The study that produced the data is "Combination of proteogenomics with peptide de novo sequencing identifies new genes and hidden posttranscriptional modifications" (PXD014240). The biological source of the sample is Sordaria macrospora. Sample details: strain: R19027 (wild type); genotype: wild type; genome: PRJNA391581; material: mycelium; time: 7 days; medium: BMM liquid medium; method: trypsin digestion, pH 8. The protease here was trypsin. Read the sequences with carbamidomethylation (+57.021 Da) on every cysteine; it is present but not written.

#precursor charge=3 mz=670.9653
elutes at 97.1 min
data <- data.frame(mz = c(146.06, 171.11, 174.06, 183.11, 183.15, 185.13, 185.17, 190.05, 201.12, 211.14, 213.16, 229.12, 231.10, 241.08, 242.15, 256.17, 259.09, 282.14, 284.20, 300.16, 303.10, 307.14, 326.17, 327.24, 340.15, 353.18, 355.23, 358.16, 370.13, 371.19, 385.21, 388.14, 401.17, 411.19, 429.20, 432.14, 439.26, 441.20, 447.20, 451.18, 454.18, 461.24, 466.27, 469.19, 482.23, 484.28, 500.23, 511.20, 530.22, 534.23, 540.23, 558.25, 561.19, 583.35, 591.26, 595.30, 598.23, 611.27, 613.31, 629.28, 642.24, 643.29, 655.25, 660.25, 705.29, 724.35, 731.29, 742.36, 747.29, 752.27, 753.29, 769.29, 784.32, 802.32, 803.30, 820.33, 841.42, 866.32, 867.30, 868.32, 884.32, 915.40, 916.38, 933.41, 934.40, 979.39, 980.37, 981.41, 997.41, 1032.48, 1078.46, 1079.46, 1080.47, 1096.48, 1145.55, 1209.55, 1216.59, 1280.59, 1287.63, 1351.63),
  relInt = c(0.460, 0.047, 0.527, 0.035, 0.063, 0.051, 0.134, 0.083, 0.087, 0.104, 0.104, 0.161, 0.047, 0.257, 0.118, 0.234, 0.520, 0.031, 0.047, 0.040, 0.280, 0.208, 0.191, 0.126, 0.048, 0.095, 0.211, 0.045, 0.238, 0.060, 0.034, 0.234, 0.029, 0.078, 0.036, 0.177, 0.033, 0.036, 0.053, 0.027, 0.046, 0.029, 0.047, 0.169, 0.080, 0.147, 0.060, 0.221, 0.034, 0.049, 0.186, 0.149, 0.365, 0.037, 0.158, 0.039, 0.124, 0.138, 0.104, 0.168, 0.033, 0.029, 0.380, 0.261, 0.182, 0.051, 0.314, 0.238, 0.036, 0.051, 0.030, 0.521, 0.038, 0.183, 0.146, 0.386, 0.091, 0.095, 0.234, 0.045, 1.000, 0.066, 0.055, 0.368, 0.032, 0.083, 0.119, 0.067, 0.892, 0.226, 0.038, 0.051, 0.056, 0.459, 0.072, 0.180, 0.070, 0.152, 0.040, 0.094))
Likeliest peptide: [Acetyl]-MEEEVAALVIDNGSGM[Oxidation]CK [firm]
Molecular formula: C81H135N21O32S3
Mass error: -0.2 ppm
Matched intensity: 79%
Organism: Sordaria macrospora
Assignments:
- 146.06: a1
- 171.11: int. VA
- 174.06: b1
- 185.13: int. AL
- 185.17: int. LV-CO
- 201.12: int. EV-CO
- 213.16: int. LV
- 229.12: int. EV
- 231.10: int. EE-CO
- 241.08: int. EE-H2O
- 242.15: int. VAA
- 256.17: int. AAL
- 259.09: int. EE
- 282.14: int. EVA-H2O
- 284.20: int. ALV
- 300.16: int. EVA
- 303.10: b2
- 307.14: y2
- 340.15: int. EEV-H2O
- 355.23: int. VAAL
- 358.16: int. EEV
- 370.13: int. EEE-H2O
- 371.19: int. EVAA
- 388.14: int. EEE
- 429.20: int. EEVA
- 432.14: b3
- 447.20: y4-CH4SO
- 454.18: y3
- 511.20: y4
- 534.23: y5-CH4SO
- 540.23: y10-NH3++
- 561.19: b4
- 591.26: y6-CH4SO
- 598.23: y5
- 642.24: b5-H2O
- 655.25: y6
- 660.25: b5
- 731.29: b6
- 752.27: y7-NH3
- 769.29: y7
- 784.32: b7-H2O
- 802.32: b7
- 820.33: y8-CH4SO
- 866.32: y8-H2O
- 867.30: y8-NH3
- 884.32: y8
- 915.40: b8
- 933.41: y9-CH4SO
- 979.39: y9-H2O
- 980.37: y9-NH3
- 997.41: y9
- 1032.48: y10-CH4SO
- 1078.46: y10-H2O
- 1079.46: y10-NH3
- 1096.48: y10
- 1209.55: y11
- 1216.59: y12-CH4SO
- 1280.59: y12
- 1287.63: y13-CH4SO
- 1351.63: y13